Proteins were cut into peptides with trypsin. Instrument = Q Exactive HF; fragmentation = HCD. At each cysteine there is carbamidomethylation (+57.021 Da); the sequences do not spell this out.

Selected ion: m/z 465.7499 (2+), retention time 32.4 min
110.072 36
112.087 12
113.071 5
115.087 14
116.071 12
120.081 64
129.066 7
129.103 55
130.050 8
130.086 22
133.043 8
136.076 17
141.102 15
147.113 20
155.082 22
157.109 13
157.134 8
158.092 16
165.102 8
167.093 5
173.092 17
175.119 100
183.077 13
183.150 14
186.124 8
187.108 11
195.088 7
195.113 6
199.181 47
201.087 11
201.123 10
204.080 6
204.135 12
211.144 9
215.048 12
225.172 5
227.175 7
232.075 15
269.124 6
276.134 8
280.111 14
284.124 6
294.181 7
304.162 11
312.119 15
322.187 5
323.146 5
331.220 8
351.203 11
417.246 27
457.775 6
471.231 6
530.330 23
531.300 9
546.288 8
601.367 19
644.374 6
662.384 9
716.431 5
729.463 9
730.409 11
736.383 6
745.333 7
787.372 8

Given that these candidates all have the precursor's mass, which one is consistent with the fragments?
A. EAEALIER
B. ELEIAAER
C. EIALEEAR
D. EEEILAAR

Choice A (EAEALIER). Matched b and y ions: 7 for A, 2 for B, 1 for C and 1 for D.

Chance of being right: 99%
Peak annotations: 112.087 = Imm-R-NH3 | 157.109 = y1-H2O | 158.092 = y1-NH3 | 173.092 = a2 | 175.119 = y1 | 183.077 = b2-H2O | 201.087 = b2 | 304.162 = y2 | 312.119 = b3-H2O | 417.246 = y3 | 530.330 = y4 | 601.367 = y5 | 730.409 = y6